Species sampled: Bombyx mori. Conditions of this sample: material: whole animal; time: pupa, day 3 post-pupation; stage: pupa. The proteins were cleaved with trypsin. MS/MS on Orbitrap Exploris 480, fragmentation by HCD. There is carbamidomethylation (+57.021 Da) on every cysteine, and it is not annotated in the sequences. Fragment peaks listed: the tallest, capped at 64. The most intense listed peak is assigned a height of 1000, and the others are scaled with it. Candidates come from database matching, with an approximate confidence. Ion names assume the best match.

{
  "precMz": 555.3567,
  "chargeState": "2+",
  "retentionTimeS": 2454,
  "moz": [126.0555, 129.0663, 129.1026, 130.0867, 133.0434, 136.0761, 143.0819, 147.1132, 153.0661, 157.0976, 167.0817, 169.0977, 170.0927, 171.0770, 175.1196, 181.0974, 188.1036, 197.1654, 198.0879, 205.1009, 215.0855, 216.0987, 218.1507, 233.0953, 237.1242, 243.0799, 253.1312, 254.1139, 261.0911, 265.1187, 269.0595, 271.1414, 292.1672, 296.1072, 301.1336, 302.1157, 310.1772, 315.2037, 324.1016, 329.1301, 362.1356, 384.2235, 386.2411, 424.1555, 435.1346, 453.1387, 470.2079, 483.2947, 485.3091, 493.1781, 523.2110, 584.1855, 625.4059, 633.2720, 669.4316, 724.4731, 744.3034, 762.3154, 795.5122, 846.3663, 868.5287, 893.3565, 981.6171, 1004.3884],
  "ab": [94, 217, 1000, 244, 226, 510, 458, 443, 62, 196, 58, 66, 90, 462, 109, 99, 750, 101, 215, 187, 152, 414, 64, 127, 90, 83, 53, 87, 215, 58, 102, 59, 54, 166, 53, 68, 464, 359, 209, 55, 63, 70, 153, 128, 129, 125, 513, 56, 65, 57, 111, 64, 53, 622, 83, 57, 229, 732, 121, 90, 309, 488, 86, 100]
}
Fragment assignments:
mz,ion
129.1026,y1-H2O
147.1132,y1
315.2037,y3
868.5287,y9
130.0867,y1-NH3
386.2411,y4
795.5122,b8
981.6171,y10
669.4316,y7
485.3091,y5
218.1507,y2
724.4731,b7
625.4059,b6
Suggested sequence: KIAQAIVAPAK
ID confidence: 99%
Modifications: none
Chemical formula: C51H92N14O13
Theoretical neutral mass: 1108.6968 Da
Intensity explained: 23%
Bonds covered: 8 of 10
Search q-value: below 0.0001
Measured neutral mass: 1108.699 Da
Residues whose order the peaks leave open: A3-Q4, A5-I6
Another precursor seems to contribute: NTMEYCYK, charge 2, m/z 554.73; its peaks: b2 216.0987, y2 310.1772, y3 470.2079, y4 633.2720, y5 762.3154, y6 893.3565